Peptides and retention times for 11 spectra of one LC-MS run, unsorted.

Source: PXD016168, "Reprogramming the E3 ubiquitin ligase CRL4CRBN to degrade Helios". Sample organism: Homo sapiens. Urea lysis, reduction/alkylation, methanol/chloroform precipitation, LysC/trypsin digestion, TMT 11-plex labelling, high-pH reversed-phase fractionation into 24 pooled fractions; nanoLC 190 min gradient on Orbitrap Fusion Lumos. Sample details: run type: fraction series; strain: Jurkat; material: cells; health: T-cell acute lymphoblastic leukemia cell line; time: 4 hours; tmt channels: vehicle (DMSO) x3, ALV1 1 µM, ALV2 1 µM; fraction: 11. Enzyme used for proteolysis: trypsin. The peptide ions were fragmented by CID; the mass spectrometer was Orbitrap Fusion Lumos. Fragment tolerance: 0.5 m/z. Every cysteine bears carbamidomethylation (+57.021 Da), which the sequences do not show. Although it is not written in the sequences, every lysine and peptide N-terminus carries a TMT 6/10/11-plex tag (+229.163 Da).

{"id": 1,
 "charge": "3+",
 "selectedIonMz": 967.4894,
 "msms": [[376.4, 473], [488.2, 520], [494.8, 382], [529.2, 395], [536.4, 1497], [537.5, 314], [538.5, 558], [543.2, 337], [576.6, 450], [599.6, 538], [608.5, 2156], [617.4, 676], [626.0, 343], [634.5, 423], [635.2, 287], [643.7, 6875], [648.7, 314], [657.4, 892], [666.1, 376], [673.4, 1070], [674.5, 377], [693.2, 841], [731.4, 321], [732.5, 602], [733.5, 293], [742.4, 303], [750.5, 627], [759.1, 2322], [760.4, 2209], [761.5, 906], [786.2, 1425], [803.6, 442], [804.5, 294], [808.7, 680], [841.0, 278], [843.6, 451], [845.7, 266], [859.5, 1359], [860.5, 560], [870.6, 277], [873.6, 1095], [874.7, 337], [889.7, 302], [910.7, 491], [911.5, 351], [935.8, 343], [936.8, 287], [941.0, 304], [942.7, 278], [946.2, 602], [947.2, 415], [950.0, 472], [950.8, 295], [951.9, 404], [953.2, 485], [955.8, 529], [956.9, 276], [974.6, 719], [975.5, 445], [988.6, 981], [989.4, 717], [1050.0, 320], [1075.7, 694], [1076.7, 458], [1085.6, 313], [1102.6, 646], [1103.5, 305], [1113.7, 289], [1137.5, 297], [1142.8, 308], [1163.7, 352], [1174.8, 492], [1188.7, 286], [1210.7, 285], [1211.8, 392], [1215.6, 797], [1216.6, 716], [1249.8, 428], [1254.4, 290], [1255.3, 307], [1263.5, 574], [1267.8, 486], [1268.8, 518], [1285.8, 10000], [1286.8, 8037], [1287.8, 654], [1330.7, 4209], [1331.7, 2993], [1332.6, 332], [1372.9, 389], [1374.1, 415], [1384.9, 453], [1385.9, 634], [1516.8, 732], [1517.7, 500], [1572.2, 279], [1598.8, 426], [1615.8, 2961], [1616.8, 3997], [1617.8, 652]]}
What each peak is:
376.4,y1
536.4,y2
673.4,y3
760.4,y4
873.6,y5
974.6,y6
1075.7,y7
1188.7,y8
1285.8,y9
643.7,y9++
1384.9,y10
693.2,y10++
786.2,y11++
843.6,y12++
1142.8,y17++
617.4,b3
731.4,b4
859.5,b5
988.6,b6
1102.6,b7
1215.6,b8
608.5,b8++
1330.7,b9
1516.8,b10
759.1,b10++
1615.8,b11
1267.8,y9-H2O
1268.8,y9-NH3
537.5,y2 iso1
674.5,y3 iso1
761.5,y4 iso1
860.5,b5 iso1
874.7,y5 iso1
975.5,y6 iso1
989.4,b6 iso1
1103.5,b7 iso1
1216.6,b8 iso1
1286.8,y9 iso1
1331.7,b9 iso1
1517.7,b10 iso1
Rank 1: EEENQENLDWVPLTTLSHCK, probability 99%
RT (min): 153.8

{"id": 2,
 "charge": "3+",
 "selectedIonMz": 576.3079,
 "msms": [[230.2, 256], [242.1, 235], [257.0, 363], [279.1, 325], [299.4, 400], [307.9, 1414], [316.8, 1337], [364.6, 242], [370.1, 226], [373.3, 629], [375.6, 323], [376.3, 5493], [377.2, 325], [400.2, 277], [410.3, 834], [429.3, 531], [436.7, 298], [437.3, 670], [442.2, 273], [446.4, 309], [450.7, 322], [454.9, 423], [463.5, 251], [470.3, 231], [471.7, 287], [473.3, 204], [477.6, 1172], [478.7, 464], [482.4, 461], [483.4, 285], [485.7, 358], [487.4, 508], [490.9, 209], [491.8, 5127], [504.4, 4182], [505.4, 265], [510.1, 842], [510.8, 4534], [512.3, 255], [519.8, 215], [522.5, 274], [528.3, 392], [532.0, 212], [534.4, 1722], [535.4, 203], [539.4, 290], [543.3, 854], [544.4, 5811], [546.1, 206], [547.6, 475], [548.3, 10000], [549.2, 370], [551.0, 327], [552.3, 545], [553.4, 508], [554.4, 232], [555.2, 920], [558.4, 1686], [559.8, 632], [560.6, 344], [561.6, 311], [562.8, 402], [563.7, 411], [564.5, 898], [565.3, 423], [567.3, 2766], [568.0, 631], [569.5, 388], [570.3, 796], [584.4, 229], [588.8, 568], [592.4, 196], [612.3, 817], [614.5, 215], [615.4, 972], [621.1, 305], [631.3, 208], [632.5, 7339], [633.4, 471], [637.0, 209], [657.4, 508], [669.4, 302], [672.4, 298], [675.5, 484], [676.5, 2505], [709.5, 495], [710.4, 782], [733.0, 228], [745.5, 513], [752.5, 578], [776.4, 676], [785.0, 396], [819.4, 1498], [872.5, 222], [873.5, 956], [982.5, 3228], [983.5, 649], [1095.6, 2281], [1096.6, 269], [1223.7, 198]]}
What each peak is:
376.3,y1
504.4,y2
632.5,y3
316.8,y3++
745.5,y4
454.9,y5++
657.4,y8++
543.3,b3
672.4,b4
819.4,b5
410.3,b5++
982.5,b6
491.8,b6++
1095.6,b7
548.3,b7++
1223.7,b8
612.3,b8++
676.5,b9++
487.4,y2-NH3
614.5,y3-H2O
615.4,y3-NH3
377.2,y1 iso1
505.4,y2 iso1
633.4,y3 iso1
983.5,b6 iso1
1096.6,b7 iso1
Rank 1: SPEEM(ox)YIQQK, probability 99%
RT (min): 44.3

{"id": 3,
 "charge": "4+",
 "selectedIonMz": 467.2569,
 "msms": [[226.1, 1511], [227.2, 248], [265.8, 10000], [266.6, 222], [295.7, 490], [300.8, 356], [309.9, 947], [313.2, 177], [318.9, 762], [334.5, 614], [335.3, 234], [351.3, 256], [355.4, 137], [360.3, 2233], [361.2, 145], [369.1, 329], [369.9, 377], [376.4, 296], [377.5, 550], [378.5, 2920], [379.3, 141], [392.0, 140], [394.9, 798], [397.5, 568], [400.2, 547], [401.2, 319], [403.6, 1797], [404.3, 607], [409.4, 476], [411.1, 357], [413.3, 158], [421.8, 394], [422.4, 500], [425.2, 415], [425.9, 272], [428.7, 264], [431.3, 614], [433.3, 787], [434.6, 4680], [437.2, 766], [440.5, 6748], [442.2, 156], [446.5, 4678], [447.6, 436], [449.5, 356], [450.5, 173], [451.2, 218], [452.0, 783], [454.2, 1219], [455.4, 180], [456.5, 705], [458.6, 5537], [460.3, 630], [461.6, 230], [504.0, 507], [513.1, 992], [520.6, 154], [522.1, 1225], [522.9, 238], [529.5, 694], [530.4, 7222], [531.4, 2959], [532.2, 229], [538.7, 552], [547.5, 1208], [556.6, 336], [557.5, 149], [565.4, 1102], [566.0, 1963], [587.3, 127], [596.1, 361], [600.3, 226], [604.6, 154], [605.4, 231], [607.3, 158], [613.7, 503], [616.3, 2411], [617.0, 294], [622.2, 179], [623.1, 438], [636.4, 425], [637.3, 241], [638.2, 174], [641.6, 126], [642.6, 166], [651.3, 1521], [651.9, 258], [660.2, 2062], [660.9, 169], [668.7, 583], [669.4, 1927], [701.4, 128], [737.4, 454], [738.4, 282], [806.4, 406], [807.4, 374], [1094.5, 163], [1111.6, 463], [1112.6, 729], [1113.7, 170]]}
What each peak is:
376.4,y1
433.3,y2
530.4,y3
265.8,y3++
378.5,y5++
522.1,y8++
565.4,y9++
616.3,y10++
636.4,b4
1111.6,b9
806.4,b6-H2O
547.5,b9-H2O++
531.4,y3 iso1
Rank 1: AM(ox)STTSISSPQPGK, probability 99%
RT (min): 31.4

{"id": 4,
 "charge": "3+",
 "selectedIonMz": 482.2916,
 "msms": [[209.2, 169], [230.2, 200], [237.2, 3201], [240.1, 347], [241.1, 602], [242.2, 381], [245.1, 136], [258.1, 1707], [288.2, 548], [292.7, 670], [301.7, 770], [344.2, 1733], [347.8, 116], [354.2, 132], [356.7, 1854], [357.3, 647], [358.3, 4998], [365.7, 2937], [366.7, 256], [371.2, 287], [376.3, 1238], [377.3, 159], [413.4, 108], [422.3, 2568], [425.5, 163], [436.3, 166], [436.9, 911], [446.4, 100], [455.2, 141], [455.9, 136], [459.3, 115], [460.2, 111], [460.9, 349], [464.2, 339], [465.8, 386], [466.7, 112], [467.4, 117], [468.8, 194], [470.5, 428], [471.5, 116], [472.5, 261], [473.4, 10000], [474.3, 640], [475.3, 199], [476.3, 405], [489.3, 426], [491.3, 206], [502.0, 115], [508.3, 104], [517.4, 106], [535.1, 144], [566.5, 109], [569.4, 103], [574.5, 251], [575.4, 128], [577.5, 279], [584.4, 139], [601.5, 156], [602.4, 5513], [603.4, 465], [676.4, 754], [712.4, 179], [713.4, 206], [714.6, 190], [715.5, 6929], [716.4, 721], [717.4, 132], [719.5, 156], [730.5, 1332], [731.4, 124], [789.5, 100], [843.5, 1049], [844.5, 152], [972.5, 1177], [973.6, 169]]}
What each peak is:
376.3,y1
473.4,y2
237.2,y2++
730.5,y4
365.7,y4++
489.3,b2
715.5,b4
972.5,b6
713.4,y4-NH3
356.7,y4-H2O++
574.5,a3
358.3,b4++ or y1-H2O
422.3,y5++ or b5++
602.4,y3 or b3
843.5,y5 or b5
377.3,y1 iso1
474.3,y2 iso1
716.4,b4 iso1
731.4,y4 iso1
973.6,b6 iso1
Rank 1: VCLIQEPK, probability 99%
RT (min): 80.9

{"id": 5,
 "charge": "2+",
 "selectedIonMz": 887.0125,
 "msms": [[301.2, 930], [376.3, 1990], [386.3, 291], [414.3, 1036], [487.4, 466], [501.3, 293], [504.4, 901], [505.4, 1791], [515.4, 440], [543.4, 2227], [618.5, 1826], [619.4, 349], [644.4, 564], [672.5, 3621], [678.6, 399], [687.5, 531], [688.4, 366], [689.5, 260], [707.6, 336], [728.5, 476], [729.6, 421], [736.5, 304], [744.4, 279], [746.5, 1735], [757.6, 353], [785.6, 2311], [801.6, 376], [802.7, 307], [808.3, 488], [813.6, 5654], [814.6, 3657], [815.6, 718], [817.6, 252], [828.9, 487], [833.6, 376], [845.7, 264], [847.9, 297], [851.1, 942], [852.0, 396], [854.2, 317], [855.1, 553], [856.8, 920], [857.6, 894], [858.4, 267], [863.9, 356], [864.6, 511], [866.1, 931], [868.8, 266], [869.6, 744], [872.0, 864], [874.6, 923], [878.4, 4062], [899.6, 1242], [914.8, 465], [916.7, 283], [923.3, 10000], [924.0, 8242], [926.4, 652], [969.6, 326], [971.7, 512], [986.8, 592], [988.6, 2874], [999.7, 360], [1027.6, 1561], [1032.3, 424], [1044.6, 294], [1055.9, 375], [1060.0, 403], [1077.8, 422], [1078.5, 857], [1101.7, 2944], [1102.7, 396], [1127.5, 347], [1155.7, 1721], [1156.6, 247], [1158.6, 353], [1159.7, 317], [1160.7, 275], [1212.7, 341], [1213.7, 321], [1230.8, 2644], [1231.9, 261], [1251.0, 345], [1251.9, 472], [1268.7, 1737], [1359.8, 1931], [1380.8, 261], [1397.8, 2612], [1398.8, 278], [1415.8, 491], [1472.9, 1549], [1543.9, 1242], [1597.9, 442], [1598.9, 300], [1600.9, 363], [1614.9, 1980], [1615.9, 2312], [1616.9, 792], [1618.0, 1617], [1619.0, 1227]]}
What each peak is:
376.3,y1
505.4,y2
618.5,y3
746.5,y4
874.6,y5
988.6,y6
1101.7,y7
1230.8,y8
1359.8,y9
1472.9,y10
301.2,b1
414.3,b2
543.4,b3
672.5,b4
785.6,b5
899.6,b6
1027.6,b7
1155.7,b8
1268.7,b9
1397.8,b10
487.4,y2-H2O
1212.7,y8-H2O
1251.9,b9-NH3
1380.8,b10-NH3
386.3,a2
515.4,a3
644.4,a4
757.6,a5
999.7,a7
878.4,precursor-H2O++
619.4,y3 iso1
1102.7,y7 iso1
1156.6,b8 iso1
1231.9,y8 iso1
1398.8,b10 iso1
Rank 1: ALEELNQQLEK, probability 99%
RT (min): 108.6

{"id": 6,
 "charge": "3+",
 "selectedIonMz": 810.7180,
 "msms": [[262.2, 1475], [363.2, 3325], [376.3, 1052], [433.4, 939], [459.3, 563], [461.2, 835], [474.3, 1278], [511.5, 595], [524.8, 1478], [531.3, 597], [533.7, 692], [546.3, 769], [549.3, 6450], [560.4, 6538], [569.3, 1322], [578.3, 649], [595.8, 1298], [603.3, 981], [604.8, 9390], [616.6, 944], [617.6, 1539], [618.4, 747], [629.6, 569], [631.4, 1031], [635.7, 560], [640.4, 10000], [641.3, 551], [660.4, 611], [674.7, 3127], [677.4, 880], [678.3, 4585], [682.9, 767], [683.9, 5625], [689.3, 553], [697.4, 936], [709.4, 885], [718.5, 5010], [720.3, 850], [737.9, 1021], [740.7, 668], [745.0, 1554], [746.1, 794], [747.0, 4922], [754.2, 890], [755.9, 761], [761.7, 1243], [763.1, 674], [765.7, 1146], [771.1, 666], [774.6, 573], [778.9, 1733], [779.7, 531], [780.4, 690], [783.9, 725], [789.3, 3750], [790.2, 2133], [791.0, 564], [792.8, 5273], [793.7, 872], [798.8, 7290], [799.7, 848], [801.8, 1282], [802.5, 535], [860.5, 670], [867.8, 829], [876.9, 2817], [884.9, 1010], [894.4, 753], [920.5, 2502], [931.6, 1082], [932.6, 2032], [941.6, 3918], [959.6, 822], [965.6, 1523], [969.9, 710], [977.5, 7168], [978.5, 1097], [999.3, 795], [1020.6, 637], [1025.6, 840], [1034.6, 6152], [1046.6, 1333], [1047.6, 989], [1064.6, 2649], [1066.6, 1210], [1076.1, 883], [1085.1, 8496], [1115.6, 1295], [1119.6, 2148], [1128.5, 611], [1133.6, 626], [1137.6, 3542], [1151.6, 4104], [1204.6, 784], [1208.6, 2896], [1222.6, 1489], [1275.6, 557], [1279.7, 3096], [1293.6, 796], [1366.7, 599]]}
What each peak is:
262.2,y2
363.2,y3
549.3,y4
678.3,y5
920.5,y7
977.5,y8
1064.6,y9
1151.6,y10
1222.6,y11
1293.6,y12
682.9,y13++
459.3,b3
560.4,b4
720.3,b5
894.4,b7
965.6,b8
1066.6,b9
1137.6,b10
1208.6,b11
604.8,b11++
1279.7,b12
640.4,b12++
1366.7,b13
683.9,b13++
755.9,b15++
876.9,b17++
941.6,b18++
1034.6,b19++
1085.1,b20++
1128.5,b21++
531.3,y4-H2O
660.4,y5-H2O
959.6,y8-H2O
1046.6,y9-H2O
1133.6,y10-H2O
1204.6,y11-H2O
1275.6,y12-H2O
595.8,b11-H2O++
631.4,b12-H2O++
718.5,b14-H2O++
747.0,b15-H2O++
932.6,b18-H2O++
1025.6,b19-H2O++
1076.1,b20-H2O++
1119.6,b10-H2O or b21-H2O++
978.5,y8 iso1
1047.6,y9-H2O iso1
Rank 1: ASATCSSATAAASSGLEEWTSR, probability 99%
RT (min): 92.7

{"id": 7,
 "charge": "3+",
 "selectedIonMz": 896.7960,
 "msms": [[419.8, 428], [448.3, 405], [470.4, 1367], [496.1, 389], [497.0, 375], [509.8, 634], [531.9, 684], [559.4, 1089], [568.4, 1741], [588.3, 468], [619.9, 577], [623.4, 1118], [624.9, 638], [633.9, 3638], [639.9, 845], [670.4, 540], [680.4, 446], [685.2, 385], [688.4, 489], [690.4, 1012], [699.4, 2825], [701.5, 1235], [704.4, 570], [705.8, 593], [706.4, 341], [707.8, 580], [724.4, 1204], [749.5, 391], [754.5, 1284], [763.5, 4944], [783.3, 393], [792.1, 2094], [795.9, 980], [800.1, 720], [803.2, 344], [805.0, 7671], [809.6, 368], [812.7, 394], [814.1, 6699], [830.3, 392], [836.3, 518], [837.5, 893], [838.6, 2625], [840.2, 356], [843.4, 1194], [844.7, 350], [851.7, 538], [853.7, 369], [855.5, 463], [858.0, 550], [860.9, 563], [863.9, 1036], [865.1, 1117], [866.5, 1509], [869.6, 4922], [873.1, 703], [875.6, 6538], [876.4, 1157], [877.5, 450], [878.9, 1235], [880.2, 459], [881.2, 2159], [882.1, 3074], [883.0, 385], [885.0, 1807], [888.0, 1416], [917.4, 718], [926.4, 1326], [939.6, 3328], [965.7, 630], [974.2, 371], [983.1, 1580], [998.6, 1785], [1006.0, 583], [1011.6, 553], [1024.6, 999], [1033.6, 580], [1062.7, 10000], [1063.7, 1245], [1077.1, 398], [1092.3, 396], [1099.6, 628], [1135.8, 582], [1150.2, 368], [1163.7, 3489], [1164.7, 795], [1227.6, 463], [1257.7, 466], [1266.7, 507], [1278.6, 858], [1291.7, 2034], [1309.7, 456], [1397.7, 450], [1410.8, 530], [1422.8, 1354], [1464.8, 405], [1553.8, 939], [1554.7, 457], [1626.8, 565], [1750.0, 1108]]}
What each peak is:
623.4,y5
724.4,y6
837.5,y7
965.7,y8
1062.7,y9
531.9,y9++
1163.7,y10
1291.7,y11
1422.8,y12
1553.8,y13
1750.0,y15
875.6,y15++
588.3,b3
701.5,b4
838.6,b5
939.6,b6
1135.8,b8
568.4,b8++
1266.7,b9
633.9,b9++
1397.7,b10
699.4,b10++
763.5,b11++
814.1,b12++
983.1,b15++
1033.6,b16++
1077.1,b17++
1257.7,b20++
706.4,y6-H2O
866.5,y15-H2O++
690.4,b10-H2O++
754.5,b11-H2O++
805.0,b12-H2O++
1024.6,b16-H2O++
470.4,b2-NH3 or b6++
926.4,y16++ or b14++
1063.7,y9 iso1
1164.7,y10 iso1
1554.7,y13 iso1
Rank 1: EQTLHTPVMMQTPQLTSTIM(ox)R, probability 99%
RT (min): 117.4

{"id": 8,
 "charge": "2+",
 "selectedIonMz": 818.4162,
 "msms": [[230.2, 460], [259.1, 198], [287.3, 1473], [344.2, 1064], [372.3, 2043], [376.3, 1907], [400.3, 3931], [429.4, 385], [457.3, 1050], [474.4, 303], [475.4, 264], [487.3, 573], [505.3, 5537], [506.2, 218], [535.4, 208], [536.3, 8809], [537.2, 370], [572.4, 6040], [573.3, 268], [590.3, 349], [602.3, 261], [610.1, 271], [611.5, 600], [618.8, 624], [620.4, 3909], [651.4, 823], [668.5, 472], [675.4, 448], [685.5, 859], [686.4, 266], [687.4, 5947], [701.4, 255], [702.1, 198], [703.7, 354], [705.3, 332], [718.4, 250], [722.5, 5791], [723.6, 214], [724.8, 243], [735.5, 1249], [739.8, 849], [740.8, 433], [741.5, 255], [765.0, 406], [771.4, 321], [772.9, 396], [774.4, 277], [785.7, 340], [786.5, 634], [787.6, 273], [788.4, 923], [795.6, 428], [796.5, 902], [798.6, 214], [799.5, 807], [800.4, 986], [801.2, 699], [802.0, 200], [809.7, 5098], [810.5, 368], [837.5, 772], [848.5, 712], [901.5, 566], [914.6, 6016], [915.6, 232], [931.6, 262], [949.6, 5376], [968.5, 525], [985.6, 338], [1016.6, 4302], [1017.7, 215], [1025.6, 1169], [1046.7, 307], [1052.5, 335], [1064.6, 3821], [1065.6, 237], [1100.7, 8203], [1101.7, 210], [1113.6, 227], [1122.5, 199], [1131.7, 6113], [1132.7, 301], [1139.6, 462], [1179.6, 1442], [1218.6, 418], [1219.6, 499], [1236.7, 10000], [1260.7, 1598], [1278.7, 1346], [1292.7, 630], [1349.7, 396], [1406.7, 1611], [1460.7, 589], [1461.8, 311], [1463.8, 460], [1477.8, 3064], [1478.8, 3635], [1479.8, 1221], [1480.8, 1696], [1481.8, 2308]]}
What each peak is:
376.3,y1
536.3,y2
651.4,y3
722.5,y4
837.5,y5
1025.6,y7
1139.6,y8
1236.7,y9
618.8,y9++
1349.7,y10
675.4,y10++
287.3,b1
400.3,b2
611.5,b4
668.5,b5
799.5,b6
914.6,b7
985.6,b8
1100.7,b9
1260.7,b10
705.3,y4-NH3
1122.5,y8-NH3
1218.6,y9-H2O
1219.6,y9-NH3
372.3,a2
809.7,precursor-H2O++
537.2,y2 iso1
723.6,y4 iso1
915.6,b7 iso1
1101.7,b9 iso1
Rank 1: GLPNGMDADCK, probability 99%
RT (min): 50.6

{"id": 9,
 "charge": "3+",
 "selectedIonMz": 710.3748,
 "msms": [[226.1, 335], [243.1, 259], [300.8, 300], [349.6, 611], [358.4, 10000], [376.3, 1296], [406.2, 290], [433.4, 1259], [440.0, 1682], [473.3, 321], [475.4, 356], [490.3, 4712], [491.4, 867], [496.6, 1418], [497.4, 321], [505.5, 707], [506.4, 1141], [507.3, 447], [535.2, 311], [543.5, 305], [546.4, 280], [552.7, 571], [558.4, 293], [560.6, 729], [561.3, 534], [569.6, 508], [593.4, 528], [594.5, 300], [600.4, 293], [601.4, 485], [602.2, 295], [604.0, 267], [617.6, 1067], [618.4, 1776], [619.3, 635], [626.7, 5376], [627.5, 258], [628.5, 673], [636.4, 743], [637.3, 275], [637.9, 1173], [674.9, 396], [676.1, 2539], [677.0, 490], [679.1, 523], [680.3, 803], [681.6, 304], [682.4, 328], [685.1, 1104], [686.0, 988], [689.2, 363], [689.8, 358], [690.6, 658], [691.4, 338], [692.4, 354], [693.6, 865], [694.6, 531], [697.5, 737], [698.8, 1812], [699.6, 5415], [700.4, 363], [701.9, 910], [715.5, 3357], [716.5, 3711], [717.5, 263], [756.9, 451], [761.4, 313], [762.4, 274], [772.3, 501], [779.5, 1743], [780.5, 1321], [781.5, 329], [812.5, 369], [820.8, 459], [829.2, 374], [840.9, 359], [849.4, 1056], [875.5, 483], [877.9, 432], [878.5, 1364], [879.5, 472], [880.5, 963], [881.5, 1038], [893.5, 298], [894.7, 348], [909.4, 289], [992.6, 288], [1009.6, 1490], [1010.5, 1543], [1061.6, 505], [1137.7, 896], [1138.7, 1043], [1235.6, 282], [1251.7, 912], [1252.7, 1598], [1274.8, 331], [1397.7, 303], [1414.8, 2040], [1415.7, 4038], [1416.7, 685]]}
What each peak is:
376.3,y1
433.4,y2
490.3,y3
618.4,y4
715.5,y5
358.4,y5++
878.5,y6
440.0,y6++
992.6,y7
676.1,y10++
812.5,y12++
506.4,b2
593.4,b3
779.5,b4
880.5,b5
1009.6,b6
1137.7,b7
1251.7,b8
626.7,b8++
1414.8,b9
849.4,b12++
601.4,y4-NH3
697.5,y5-H2O
761.4,b4-H2O
617.6,b8-H2O++
1397.7,b9-NH3
491.4,y3 iso1
507.3,b2 iso1
619.3,y4 iso1
879.5,y6 iso1
Rank 1: YISWTEQNYPQGGK, probability 99%
RT (min): 104.2

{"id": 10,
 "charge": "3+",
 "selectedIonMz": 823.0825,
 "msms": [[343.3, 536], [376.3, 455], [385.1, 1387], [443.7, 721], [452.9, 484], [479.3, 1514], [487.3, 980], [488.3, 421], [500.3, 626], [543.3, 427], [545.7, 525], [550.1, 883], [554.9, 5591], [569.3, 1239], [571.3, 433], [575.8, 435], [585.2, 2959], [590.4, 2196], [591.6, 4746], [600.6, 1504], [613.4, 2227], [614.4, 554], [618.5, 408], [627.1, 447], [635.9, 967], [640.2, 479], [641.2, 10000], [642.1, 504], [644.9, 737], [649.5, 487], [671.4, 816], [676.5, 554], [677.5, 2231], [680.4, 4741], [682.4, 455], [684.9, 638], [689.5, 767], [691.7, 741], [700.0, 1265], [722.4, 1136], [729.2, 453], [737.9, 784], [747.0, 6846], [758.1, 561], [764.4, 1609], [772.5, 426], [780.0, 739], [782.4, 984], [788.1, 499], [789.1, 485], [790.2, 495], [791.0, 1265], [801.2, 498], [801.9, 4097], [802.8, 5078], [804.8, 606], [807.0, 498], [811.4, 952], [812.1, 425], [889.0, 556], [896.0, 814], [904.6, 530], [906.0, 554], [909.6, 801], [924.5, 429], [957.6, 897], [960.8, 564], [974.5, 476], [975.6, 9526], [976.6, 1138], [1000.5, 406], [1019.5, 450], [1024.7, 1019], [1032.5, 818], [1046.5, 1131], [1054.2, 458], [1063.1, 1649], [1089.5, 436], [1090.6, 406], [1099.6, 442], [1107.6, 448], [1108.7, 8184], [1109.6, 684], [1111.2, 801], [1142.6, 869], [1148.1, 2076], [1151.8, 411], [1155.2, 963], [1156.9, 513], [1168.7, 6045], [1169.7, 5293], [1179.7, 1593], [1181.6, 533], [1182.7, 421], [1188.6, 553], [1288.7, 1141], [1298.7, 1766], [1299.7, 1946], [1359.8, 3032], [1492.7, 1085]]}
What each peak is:
376.3,y1
677.5,y4
764.4,y5
924.5,y6
1108.7,y8
554.9,y8++
1179.7,y9
1492.7,y12
747.0,y12++
782.4,y13++
487.3,b3
618.5,b4
689.5,b5
904.6,b7
975.6,b8
1288.7,b11
644.9,b11++
1359.8,b12
680.4,b12++
772.5,b14++
896.0,b16++
1046.5,b19++
957.6,b8-H2O
1142.6,b10-NH3
571.3,b10-H2O++
635.9,b11-H2O++
590.4,a4 or y9++
671.4,b12-H2O++ or b5-H2O
488.3,b3 iso1
976.6,b8 iso1
1109.6,y8 iso1
Rank 1: VASMAQSAPSEAPSCSPFGK, probability 99%
RT (min): 103.0

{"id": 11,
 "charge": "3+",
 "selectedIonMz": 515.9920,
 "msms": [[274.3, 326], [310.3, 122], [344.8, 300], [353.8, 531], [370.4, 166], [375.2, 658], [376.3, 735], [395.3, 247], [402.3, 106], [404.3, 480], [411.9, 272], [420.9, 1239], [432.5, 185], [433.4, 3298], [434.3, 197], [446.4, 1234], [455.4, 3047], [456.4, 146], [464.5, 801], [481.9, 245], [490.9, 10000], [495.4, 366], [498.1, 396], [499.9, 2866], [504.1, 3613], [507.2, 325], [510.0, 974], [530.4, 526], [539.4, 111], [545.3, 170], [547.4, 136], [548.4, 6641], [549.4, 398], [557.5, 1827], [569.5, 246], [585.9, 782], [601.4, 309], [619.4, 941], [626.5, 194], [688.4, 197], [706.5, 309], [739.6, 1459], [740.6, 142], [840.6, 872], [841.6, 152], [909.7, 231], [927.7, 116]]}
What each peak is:
376.3,y1
433.4,y2
548.4,y3
619.4,y4
706.5,y5
353.8,y5++
404.3,y6++
569.5,b3
626.5,b4
739.6,b5
840.6,b6
420.9,b6++
464.5,b7++
499.9,b8++
557.5,b9++
585.9,b10++
530.4,y3-H2O
601.4,y4-H2O
344.8,y5-H2O++
395.3,y6-H2O++
411.9,b6-H2O++
909.7,b7-H2O
455.4,b7-H2O++
490.9,b8-H2O++
510.0,precursor-H2O+++
434.3,y2 iso1
549.4,y3 iso1
740.6,b5 iso1
841.6,b6 iso1
Rank 1: LLLGLTSADGK, probability 99%
RT (min): 159.7